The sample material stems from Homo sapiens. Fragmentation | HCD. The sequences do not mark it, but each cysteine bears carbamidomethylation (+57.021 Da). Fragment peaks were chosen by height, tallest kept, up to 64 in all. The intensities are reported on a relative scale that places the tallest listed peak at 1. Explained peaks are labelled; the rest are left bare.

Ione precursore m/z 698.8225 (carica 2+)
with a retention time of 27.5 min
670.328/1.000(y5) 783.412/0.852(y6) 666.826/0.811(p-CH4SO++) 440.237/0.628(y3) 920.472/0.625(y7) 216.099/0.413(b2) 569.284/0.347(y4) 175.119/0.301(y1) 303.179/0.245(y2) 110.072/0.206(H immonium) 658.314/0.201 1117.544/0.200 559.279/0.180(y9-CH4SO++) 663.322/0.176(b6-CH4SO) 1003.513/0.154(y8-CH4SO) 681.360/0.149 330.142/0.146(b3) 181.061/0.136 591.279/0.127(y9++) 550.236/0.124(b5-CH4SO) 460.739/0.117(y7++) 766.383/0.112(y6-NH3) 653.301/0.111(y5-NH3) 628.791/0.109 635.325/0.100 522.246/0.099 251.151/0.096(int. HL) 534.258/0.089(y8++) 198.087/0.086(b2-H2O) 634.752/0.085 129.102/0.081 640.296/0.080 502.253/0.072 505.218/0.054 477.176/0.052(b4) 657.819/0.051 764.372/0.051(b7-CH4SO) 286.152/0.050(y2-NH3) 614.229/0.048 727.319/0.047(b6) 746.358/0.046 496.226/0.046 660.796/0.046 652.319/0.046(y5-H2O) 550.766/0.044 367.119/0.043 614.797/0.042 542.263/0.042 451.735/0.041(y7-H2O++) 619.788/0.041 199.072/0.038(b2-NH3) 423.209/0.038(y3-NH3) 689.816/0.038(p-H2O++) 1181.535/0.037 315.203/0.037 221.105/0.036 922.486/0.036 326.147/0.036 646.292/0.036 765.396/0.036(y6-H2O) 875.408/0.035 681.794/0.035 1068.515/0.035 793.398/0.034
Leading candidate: SQNM[+15.9949]HLTEHQR, very strong, 99%
Mass error: -0.6 ppm
Share of listed intensity explained: 77%
Protein match: Endothelial zinc finger protein induced by tumor necrosis factor alpha (ZNF71, Q9NQZ8)
Residues: 280-290
Species: Homo sapiens